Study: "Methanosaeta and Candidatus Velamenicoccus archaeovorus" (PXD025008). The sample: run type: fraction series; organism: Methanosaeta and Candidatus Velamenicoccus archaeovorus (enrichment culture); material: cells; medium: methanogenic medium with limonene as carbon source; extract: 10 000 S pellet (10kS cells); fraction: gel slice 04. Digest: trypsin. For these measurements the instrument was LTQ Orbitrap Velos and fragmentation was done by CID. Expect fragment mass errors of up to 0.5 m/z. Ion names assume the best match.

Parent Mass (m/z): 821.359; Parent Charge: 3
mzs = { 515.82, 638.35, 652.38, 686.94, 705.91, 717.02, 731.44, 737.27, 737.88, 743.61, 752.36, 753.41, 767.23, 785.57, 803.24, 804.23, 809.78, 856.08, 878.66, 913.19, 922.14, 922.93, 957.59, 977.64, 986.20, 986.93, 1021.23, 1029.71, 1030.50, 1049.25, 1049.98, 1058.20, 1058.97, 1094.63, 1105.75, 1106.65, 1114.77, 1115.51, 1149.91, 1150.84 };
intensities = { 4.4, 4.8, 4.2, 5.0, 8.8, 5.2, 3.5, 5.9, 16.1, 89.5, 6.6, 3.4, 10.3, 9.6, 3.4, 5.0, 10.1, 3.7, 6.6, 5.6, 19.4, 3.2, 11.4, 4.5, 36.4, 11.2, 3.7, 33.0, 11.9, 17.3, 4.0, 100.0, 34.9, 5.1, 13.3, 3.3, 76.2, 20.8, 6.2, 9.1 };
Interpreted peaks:
638.35 → y5
652.38 → y11++
705.91 → y19+++
743.61 → y20+++
752.36 → y6
753.41 → y6 M+1
785.57 → y13++
856.08 → b16++
878.66 → y14++
922.14 → y15++
957.59 → y16++
986.20 → y17++
1029.71 → y18++
1049.25 → y19-H2O++
1058.20 → y19++
1094.63 → b20++
1105.75 → y20-H2O++
1114.77 → y20++
Peptide call: YALGSGASWHEGTDYDNPEHQK, probability 0.99
PTMs: none | Chemical formula: C107H148N30O38 | Monoisotopic mass: 2461.0571 Da | Matched intensity: 71% | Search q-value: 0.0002